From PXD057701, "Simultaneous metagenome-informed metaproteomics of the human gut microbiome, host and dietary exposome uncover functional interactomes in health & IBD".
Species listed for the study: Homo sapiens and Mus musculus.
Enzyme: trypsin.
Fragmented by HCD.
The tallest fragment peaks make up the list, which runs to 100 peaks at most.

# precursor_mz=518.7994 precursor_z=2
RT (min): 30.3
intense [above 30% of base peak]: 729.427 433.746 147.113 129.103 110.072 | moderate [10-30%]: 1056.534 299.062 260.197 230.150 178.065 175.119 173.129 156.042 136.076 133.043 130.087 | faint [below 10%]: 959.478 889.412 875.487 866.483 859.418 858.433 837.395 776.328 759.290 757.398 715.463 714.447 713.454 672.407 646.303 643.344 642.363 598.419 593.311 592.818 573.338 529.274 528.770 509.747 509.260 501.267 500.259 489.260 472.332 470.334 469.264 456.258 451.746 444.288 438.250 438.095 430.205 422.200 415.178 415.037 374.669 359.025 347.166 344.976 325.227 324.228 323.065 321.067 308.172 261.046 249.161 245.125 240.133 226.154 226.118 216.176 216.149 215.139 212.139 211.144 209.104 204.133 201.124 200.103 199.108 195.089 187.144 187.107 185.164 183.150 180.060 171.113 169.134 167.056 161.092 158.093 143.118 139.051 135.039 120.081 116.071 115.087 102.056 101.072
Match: VAHGVEVAVR
P(correct): 99%
Modified residues: none
Cleavages seen: 7 of 9
Organism: Mus musculus
Neutral mass: 1035.584 Da
Peaks accounted for: 102.056: immonium E, 110.072: immonium H, 143.118: a2, 158.093: y1-NH3, 171.113: b2, 175.119: y1, 308.172: b3, 433.746: y8(2+), 469.264: y9(2+), 573.338: y5, 593.311: b6, 672.407: y6, 729.427: y7, 866.483: y8